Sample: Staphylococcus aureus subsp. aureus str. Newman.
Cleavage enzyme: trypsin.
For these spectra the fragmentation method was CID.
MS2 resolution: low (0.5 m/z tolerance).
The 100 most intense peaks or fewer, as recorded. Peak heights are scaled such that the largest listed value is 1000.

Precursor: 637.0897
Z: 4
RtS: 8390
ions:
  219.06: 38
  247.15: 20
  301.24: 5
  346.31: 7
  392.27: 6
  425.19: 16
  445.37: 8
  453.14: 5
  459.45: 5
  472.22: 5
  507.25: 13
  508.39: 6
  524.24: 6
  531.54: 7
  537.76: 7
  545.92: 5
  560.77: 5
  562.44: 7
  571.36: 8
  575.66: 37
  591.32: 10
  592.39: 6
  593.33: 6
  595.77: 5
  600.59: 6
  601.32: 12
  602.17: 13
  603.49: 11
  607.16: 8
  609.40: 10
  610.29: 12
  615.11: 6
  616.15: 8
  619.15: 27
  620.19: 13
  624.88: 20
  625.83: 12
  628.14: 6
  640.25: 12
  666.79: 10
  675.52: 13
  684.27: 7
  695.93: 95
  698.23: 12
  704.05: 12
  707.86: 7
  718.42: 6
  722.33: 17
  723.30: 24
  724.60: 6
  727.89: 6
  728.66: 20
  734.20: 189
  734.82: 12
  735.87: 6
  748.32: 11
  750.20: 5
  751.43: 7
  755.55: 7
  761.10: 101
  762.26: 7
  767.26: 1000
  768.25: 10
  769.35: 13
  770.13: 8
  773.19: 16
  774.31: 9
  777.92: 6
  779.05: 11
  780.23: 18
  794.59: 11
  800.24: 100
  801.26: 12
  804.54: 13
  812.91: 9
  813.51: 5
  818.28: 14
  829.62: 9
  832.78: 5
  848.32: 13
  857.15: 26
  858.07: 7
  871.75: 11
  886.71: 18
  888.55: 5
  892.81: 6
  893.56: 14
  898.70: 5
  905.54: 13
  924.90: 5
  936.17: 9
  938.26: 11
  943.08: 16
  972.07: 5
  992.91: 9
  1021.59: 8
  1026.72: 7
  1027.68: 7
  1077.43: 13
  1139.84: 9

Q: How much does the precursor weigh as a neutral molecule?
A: 2544.330 Da, which is the difference m/z − 1.00728 multiplied by 4.

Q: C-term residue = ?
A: Lysine, K.

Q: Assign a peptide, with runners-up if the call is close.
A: FVVDSILHDIKPYITELHYDK - near certain, 99%

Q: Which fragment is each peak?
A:
a2+	219.06
b2+	247.15
y17+++	695.93
y18+++	734.20
y19+++	767.26
y20+++	800.24

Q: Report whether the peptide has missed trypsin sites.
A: It has none.